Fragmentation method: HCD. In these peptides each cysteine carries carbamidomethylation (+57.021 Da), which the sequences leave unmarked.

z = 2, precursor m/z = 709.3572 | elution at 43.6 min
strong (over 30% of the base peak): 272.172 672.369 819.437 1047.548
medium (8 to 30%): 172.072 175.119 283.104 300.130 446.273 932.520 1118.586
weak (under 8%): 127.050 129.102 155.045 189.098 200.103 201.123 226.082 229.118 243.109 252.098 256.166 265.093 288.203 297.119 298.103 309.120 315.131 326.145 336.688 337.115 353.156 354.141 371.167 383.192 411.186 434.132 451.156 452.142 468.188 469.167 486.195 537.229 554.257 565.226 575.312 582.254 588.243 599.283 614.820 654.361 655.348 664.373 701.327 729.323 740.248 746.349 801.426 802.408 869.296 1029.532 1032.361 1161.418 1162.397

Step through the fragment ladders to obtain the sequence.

The precursor's neutral mass is 1416.700 Da, given m/z 709.3572 and charge 2+.

y ions in order from the C-terminus, measured from water plus a proton (19.018):
y1 175.119: +156.101 = R
y2 288.203: +113.084 = L/I
y4 446.273: +158.070 = a gap consistent with A + S, or G + T
y5 575.312: +129.039 = E
y6 672.369: +97.057 = P
y7 819.437: +147.068 = F
y8 932.520: +113.083 = L/I
y9 1047.548: +115.028 = D
y10 1118.586: +71.038 = A
Taking the last y ion from MH+ leaves 299.12 = a gap that this step does not resolve

b ions read from the N-terminal end; the starting point is a proton (1.007):
b2 172.072: +171.065 = a gap consistent with G + N
b3 300.130: +128.058 = Q
b4 371.167: +71.037 = A
b5 486.195: +115.028 = D
b6 599.283: +113.088 = L/I
b7 746.349: +147.066 = F

So far the sequence reads <gap 171.065>QADLFPE<gap 158.070>LR, with masses in place of the unread parts. Leu and Ile weigh the same, so both are written L.

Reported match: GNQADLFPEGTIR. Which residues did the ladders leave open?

GN accounts for the 171.065 gap (calc. 171.064).
GT accounts for the 158.070 gap (calc. 158.069).
Peptide mass: 1416.700 Da (calculated).

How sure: 99%
Fragment assignments: y1 at 175.119 | y2 at 288.203 | y4 at 446.273 | y5 at 575.312 | y6 at 672.369 | y6²⁺ at 336.688 | y7 at 819.437 | y8 at 932.520 | y9 at 1047.548 | y10 at 1118.586 | b2 at 172.072 | b3 at 300.130 | b4 at 371.167 | b5 at 486.195 | b6 at 599.283 | b7 at 746.349 | y6-H2O at 654.361 | y6-NH3 at 655.348 | y7-H2O at 801.426 | y7-NH3 at 802.408 | y9-H2O at 1029.532 | y11-H2O²⁺ at 614.820 | b2-NH3 at 155.045 | b3-NH3 at 283.104 | b4-H2O at 353.156 | b4-NH3 at 354.141 | b5-H2O at 468.188 | b5-NH3 at 469.167 | b6-NH3 at 582.254 | b7-NH3 at 729.323 | int. QA at 200.103 | int. DL-CO at 201.123 | int. DL at 229.118 | int. NQ at 243.109 | int. QAD at 315.131